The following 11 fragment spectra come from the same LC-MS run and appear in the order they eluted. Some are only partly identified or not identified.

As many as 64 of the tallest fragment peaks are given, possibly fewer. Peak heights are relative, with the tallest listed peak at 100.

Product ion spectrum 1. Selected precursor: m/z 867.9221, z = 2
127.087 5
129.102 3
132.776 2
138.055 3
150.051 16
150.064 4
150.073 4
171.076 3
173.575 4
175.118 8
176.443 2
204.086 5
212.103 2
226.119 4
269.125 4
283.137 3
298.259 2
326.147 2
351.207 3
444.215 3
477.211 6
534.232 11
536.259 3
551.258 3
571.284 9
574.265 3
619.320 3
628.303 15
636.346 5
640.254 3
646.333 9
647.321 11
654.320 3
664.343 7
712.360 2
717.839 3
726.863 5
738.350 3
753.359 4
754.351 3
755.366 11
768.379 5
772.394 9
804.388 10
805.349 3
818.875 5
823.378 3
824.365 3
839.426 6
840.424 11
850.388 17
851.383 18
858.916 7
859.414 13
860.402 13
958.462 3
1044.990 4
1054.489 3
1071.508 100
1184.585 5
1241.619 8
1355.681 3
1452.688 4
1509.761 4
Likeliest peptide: unknown
Measured neutral mass: 1733.830 Da

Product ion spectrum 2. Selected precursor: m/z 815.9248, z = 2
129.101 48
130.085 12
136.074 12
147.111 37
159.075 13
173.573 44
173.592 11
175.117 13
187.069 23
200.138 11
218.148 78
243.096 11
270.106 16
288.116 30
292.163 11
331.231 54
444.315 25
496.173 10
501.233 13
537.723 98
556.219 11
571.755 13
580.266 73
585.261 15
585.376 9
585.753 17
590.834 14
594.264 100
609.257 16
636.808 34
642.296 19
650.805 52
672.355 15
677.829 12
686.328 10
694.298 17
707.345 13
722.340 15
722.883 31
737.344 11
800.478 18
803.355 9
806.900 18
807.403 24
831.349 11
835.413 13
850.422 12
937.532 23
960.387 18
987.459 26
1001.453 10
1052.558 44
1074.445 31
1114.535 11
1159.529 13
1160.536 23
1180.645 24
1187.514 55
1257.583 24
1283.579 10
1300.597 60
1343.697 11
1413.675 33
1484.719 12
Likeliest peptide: GETYKDHENIIIAK (99%)
From protein: Protein disulfide-isomerase (P4hb, P09103) | Measured neutral mass: 1629.835 Da
Annotated peaks: {"y1-H2O": 129.101, "y1-NH3": 130.085, "immonium Y": 136.074, "y1": 147.111, "a2": 159.075, "b2": 187.069, "y2-H2O": 200.138, "y2": 218.148, "b3-H2O": 270.106, "b3": 288.116, "int. YK": 292.163, "y3": 331.231, "y4": 444.315, "int. DHEN": 496.173, "b9^2": 537.723, "b10-H2O^2": 585.261, "b10-NH3^2": 585.753, "y10^2": 590.834, "b10^2": 594.264, "b11-NH3^2": 642.296, "b11^2": 650.805, "y11^2": 672.355, "b6": 694.298, "b12^2": 707.345, "y12^2": 722.883, "y7": 800.478, "a7": 803.355, "p-H2O^2": 806.900, "p-NH3^2": 807.403, "b7": 831.349, "y8": 937.532, "b8": 960.387, "y9": 1052.558, "b9": 1074.445, "a10": 1159.529, "y10": 1180.645, "b10": 1187.514, "b11-NH3": 1283.579, "b11": 1300.597, "y11": 1343.697, "b12": 1413.675, "b13": 1484.719}

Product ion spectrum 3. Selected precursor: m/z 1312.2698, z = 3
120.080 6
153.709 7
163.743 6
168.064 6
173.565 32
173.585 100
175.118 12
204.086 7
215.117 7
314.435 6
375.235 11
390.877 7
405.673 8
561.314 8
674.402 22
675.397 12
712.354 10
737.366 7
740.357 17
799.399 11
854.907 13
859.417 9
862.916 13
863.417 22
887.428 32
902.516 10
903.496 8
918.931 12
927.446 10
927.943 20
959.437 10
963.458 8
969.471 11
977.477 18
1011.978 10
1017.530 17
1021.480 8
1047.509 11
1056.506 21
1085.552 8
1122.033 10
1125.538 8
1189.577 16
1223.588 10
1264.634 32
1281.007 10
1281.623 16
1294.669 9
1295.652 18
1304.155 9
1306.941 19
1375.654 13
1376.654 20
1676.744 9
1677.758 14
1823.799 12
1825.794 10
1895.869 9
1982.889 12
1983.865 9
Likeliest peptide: NLHTHHFPSPLSN[+0.9840]NQEVSAFGEDGEGDDLDLWTVR (30%); or NLHTHHFPSPLSNNQEVSAFGEDGEGDDLDLWTVR at M+1 (25%); or NLHTHHFPSPLSNN[+0.9840]QEVSAFGEDGEGDDLDLWTVR (20%); or NLHTHHFPSPLSNNQ[+0.9840]EVSAFGEDGEGDDLDLWTVR (10%); or other (15%)
Measured neutral mass: 3933.788 Da
Annotated peaks (first sequence): {"immonium F": 120.080, "y1": 175.118, "y3": 375.235, "y4": 561.314, "y5": 674.402, "b6": 740.357, "b15-NH3^2": 854.907, "b15^2": 863.417, "b7": 887.428, "y7": 902.516, "b16-H2O^2": 918.931, "b16^2": 927.943, "b17^2": 977.477, "b18-H2O^2": 1011.978, "y8": 1017.530, "b19-H2O^2": 1047.509, "b19^2": 1056.506, "y10": 1189.577, "b11-NH3": 1264.634, "y12": 1375.654, "y12 M+1": 1376.654, "y15": 1676.744, "y15 M+1": 1677.758, "y16": 1823.799}

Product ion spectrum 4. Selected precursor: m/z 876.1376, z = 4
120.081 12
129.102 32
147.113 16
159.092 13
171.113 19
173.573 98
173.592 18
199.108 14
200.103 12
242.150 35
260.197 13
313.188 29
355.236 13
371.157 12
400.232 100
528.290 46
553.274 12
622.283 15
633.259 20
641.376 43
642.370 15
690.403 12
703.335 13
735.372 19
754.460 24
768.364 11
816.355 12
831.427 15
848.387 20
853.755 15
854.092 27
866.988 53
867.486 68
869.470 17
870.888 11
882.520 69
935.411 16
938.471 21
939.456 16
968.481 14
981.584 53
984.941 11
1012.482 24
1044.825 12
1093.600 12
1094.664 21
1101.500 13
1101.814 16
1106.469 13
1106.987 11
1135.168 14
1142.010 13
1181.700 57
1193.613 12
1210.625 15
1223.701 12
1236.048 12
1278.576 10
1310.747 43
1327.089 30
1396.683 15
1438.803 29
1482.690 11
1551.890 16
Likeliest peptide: PTGDFDSKPSWADQVEEEGEDDKC[+45.9877]VTSELLK at M+1 (99%)
From protein: Eukaryotic translation initiation factor 3 subunit G (Eif3g, Q9Z1D1) | Measured neutral mass: 3500.521 Da (M+1 peak)
Annotated peaks: {"immonium F": 120.081, "y1-H2O": 129.102, "y1": 147.113, "immonium W": 159.092, "a2": 171.113, "b2": 199.108, "y2": 260.197, "int. SKP": 313.188, "b4": 371.157, "b6": 633.259, "y6": 690.403, "b8": 848.387, "y15^2": 870.888, "y16^2": 935.411, "y8": 938.471, "y17^2": 984.941, "y29^3": 1101.500, "y19^2": 1106.469, "y30^3": 1135.168, "y20^2": 1142.010, "y22^2": 1278.576, "y23^2": 1327.089, "y13": 1482.690}

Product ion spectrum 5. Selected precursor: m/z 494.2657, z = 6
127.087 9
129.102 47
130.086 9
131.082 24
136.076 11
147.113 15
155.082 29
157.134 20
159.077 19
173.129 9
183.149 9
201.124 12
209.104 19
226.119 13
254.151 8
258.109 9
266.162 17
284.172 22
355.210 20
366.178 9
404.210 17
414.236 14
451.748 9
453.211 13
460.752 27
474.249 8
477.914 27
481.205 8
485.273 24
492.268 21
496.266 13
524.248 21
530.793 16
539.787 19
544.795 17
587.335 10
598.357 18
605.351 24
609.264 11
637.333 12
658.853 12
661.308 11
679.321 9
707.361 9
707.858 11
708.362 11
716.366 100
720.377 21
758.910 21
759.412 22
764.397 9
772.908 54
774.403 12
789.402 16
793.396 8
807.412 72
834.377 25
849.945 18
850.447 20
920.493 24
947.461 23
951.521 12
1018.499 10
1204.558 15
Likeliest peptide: KIAD[-18.0106]ALASAAGHLDDLPGALSALSDLHAHK (45%); or KIADALAS[-18.0106]AAGHLDDLPGALSALSDLHAHK (30%); or other (25%)
Positional isomers that this scan does not fully resolve.
Measured neutral mass: 2959.551 Da
Annotated peaks (first sequence): {"int. PG-CO": 127.087, "y1-H2O": 129.102, "y1-NH3": 130.086, "int. AS-CO": 131.082, "y1": 147.113, "int. PG": 155.082, "int. AS": 159.077, "int. LS-CO": 173.129, "int. LS": 201.124, "int. HA": 209.104, "int. PGA": 226.119, "y2-H2O": 266.162, "y2": 284.172, "y3": 355.210, "int. HLD": 366.178, "y7^2": 404.210, "y8-H2O^2": 451.748, "int. SDLH": 453.211, "y8^2": 460.752, "b15^3": 477.914, "int. HLDD": 481.205, "y4": 492.268, "y9^2": 496.266, "y10^2": 539.787, "b12^2": 544.795, "y5": 605.351, "b14^2": 658.853, "b15-H2O^2": 707.361, "b15-NH3^2": 707.858, "b15-NH3^2 M+1": 708.362, "b15^2": 716.366, "y6": 720.377, "b16-NH3^2": 764.397, "b16^2": 772.908, "y7-H2O": 789.402, "y7": 807.412, "b18^2": 849.945, "b18^2 M+1": 850.447, "y8": 920.493, "b11": 951.521}

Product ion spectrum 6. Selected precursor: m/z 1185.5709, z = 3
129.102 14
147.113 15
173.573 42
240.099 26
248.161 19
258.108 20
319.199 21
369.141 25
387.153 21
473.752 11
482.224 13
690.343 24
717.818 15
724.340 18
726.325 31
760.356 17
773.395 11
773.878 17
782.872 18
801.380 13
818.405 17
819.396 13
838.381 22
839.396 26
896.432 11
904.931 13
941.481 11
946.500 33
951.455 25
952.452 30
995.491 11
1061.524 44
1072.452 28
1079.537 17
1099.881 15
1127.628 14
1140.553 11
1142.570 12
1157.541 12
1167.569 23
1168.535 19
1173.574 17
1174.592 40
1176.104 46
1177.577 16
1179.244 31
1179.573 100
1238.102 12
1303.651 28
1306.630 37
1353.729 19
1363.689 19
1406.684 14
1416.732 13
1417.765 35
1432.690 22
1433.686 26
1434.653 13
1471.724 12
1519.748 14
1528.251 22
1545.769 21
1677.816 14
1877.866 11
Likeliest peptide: EQELNQSIHENEILMAELEELDKQNQEATK at M+1 (99%)
From protein: Thyroid hormone receptor interactor 11 (Trip11, B2RY51) | Measured neutral mass: 3553.691 Da (M+1 peak)
Annotated peaks: {"y1-H2O": 129.102, "y1": 147.113, "b2-H2O": 240.099, "y2": 248.161, "b2": 258.108, "y3": 319.199, "b3-H2O": 369.141, "b3": 387.153, "y8^2": 473.752, "b4-H2O": 482.224, "y6": 690.343, "b12-NH3^2": 717.818, "b12^2": 726.325, "y13^2": 773.395, "b13^2": 782.872, "y7-NH3": 801.380, "y7": 818.405, "b14^2": 839.396, "b15^2": 904.931, "y8": 946.500, "y17^2": 995.491, "y9": 1061.524, "y20^2": 1173.574, "y10": 1174.592, "p-H2O^3": 1179.244, "p-NH3^3": 1179.573, "y21^2": 1238.102, "y11": 1303.651, "y22^2": 1306.630, "y24^2": 1406.684, "y12": 1432.690, "y12 M+1": 1433.686, "y13": 1545.769, "b14": 1677.816}

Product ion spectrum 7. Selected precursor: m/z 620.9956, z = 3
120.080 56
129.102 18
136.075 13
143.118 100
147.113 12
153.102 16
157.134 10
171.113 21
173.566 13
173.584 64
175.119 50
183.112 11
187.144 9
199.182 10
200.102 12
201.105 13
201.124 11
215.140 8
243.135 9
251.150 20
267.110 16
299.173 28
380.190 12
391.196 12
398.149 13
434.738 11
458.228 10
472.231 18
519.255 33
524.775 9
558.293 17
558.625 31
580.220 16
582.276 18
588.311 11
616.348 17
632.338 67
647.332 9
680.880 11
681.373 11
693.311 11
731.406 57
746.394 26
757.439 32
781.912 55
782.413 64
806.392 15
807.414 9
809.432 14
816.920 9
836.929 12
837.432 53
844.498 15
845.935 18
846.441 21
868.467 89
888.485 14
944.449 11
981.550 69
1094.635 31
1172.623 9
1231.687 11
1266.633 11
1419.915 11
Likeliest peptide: GIQAMEHLIHVLQTDR (99%)
From protein: General vesicular transport factor p115 (Uso1, Q9Z1Z0) | Measured neutral mass: 1859.965 Da
Annotated peaks: {"a2": 143.118, "b2-H2O": 153.102, "b2": 171.113, "y1": 175.119, "int. QA": 200.102, "int. HL": 251.150, "int. EH": 267.110, "b3": 299.173, "y3": 391.196, "int. MEH": 398.149, "y7^2": 434.738, "int. LQTD": 458.228, "y4": 519.255, "y10^2": 616.348, "y5": 632.338, "y11^2": 680.880, "y6": 731.406, "y12^2": 746.394, "y13^2": 781.912, "y13^2 M+1": 782.413, "y14-H2O^2": 836.929, "y14-NH3^2": 837.432, "y14^2": 845.935, "y14^2 M+1": 846.441, "y7": 868.467, "y8": 981.550, "y9": 1094.635, "y10": 1231.687}

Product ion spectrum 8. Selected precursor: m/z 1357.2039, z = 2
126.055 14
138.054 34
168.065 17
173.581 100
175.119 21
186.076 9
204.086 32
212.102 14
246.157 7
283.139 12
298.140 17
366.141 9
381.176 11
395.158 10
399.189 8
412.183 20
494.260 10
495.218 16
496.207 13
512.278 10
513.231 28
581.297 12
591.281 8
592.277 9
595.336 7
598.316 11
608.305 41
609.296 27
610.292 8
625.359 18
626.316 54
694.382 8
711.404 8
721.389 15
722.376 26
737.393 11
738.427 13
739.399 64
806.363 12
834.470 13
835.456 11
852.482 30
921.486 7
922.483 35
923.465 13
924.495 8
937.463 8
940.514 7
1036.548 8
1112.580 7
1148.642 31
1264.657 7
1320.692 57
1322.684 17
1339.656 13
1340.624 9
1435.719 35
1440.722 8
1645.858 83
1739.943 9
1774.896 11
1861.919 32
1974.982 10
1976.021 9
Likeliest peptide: NPAETLLLSEPLN[+0.9840]GDLLGQYSQLAR (99%)
From protein: Deaminated glutathione amidase (Nit1, Q8VDK1) | Measured neutral mass: 2712.393 Da
Annotated peaks: {"y1": 175.119, "b2": 212.102, "y2": 246.157, "b3": 283.139, "int. PAE": 298.140, "b4-NH3": 395.158, "int. PAET": 399.189, "b4": 412.183, "b5-H2O": 495.218, "b5-NH3": 496.207, "b5": 513.231, "a6": 598.316, "b6-H2O": 608.305, "int. PAETLL": 625.359, "b6": 626.316, "a7": 711.404, "b7-H2O": 721.389, "b7-NH3": 722.376, "y6": 737.393, "b7": 739.399, "b8-H2O": 834.470, "b8-NH3": 835.456, "b8": 852.482, "y8": 922.483, "y10": 1148.642, "y12": 1320.692, "y13": 1435.719, "y15": 1645.858, "y16": 1774.896, "y17": 1861.919}

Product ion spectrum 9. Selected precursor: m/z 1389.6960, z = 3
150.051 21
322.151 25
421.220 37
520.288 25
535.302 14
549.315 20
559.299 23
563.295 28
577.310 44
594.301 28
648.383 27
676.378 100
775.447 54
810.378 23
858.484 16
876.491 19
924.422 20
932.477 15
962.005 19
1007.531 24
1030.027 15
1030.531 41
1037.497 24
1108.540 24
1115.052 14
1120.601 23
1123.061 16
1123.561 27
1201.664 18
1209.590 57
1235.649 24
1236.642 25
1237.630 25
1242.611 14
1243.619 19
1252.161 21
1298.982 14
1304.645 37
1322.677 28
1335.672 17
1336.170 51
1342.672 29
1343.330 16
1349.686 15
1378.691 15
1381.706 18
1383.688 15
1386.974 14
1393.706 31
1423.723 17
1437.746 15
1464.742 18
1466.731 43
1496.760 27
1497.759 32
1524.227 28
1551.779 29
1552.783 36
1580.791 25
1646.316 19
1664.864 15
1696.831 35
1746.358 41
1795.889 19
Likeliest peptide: AALPSHVVTMLDNFPTN[+0.9840]LHPMSQLSAAITALNSESNFAR (75%); or AALPSHVVTMLDNFPTNLHPMSQ[+0.9840]LSAAITALNSESNFAR (10%)
Positional isomers that this scan does not fully resolve.
From protein: Citrate synthase, mitochondrial (Cs, Q9CZU6) | Measured neutral mass: 4166.066 Da
Annotated peaks (first sequence): {"int. PSH": 322.151, "int. PSHV": 421.220, "int. PSHVV": 520.288, "a6": 549.315, "b6-H2O": 559.299, "b6": 577.310, "y5": 594.301, "a7": 648.383, "b7": 676.378, "b8": 775.447, "y7": 810.378, "b9-H2O": 858.484, "b9": 876.491, "y8": 924.422, "b18^2": 962.005, "b10": 1007.531, "b19^2": 1030.531, "y9": 1037.497, "y10": 1108.540, "b11": 1120.601, "y21^2": 1123.061, "y21^2 M+1": 1123.561, "y11": 1209.590, "b12": 1235.649, "b12 M+1": 1236.642, "b23-NH3^2": 1243.619, "y12-H2O": 1304.645, "y12": 1322.677, "y25^2": 1336.170, "b13": 1349.686, "b26-H2O^2": 1378.691, "p-H2O^3": 1383.688, "y13": 1393.706, "y14": 1464.742, "y27^2": 1466.731, "b14": 1496.760, "b14 M+1": 1497.759, "y28^2": 1524.227, "y15": 1551.779, "y15 M+1": 1552.783, "y29^2": 1580.791, "y30^2": 1646.316, "y16": 1664.864, "y31^2": 1696.831, "y32^2": 1746.358, "y33^2": 1795.889}

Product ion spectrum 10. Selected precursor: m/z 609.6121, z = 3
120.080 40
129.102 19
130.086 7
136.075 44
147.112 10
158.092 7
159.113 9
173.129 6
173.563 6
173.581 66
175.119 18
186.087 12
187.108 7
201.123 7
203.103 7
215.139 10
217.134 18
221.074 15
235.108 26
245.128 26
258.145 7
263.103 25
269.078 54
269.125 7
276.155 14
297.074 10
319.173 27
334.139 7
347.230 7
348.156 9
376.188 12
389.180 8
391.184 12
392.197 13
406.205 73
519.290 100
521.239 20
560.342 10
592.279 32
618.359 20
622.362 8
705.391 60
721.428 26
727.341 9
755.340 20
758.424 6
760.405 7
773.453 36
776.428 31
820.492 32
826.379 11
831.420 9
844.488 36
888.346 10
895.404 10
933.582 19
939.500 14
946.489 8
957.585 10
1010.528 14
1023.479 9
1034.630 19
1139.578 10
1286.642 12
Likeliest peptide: C[+45.9877]FPFFEAYASVLSGSR (99%)
From protein: ABPBG7 (Scgb2b7, D3YYY1) | Measured neutral mass: 1825.814 Da
Annotated peaks: {"immonium F": 120.080, "immonium Y": 136.075, "y1-NH3": 158.092, "int. SV-CO": 159.113, "int. LS-CO": 173.129, "y1": 175.119, "int. SV": 187.108, "int. LS": 201.123, "int. AY": 235.108, "y2-NH3": 245.128, "int. ASV": 258.145, "a2": 269.078, "b2": 297.074, "y3": 319.173, "int. FEA": 348.156, "y4-NH3": 389.180, "int. FPF": 392.197, "y4": 406.205, "y5": 519.290, "int. PFFE": 521.239, "int. PFFEA": 592.279, "y6": 618.359, "y7": 705.391, "int. PFFEAY": 755.340, "y8-H2O": 758.424, "y8": 776.428, "b7": 888.346, "y9": 939.500, "y10": 1010.528, "y11": 1139.578, "y12": 1286.642}

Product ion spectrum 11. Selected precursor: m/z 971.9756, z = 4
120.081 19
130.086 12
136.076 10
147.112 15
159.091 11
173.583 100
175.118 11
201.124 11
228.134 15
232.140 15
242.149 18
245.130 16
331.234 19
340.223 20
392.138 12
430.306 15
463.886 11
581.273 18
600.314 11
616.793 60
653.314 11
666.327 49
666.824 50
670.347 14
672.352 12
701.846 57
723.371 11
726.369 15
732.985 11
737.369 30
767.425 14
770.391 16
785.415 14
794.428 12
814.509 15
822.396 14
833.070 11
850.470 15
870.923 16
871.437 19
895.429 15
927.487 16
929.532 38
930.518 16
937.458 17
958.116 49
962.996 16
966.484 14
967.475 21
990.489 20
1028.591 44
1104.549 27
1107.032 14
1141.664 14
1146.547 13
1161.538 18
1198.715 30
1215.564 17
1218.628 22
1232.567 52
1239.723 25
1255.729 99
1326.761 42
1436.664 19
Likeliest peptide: TLQVETLVQPPESC[+45.9877]TESAAIGDTLHIHYTGSLVDGR at M+1 (90%)
From protein: Peptidyl-prolyl cis-trans isomerase FKBP11 (Fkbp11, Q9D1M7) | Measured neutral mass: 3883.873 Da (M+1 peak)
Annotated peaks: {"immonium Y": 136.076, "y1": 175.118, "y2": 232.140, "y11-H2O^2": 600.314, "b6": 672.352, "b7-H2O": 767.425, "y16^2": 870.923, "y17^2": 927.487, "y27^3": 958.116, "y18^2": 962.996, "y9": 967.475, "y10": 1104.549, "y27^2": 1436.664}

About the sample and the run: Species of origin: Mus musculus. The sample: material: lacrimal gland; strain: BALB/c; health: healthy control; time: 38 weeks of age; extract: urea lysate, S-Trap tryptic digest. The peptides result from digestion with trypsin. Acquisition details: instrument Orbitrap Fusion ETD, fragmentation HCD.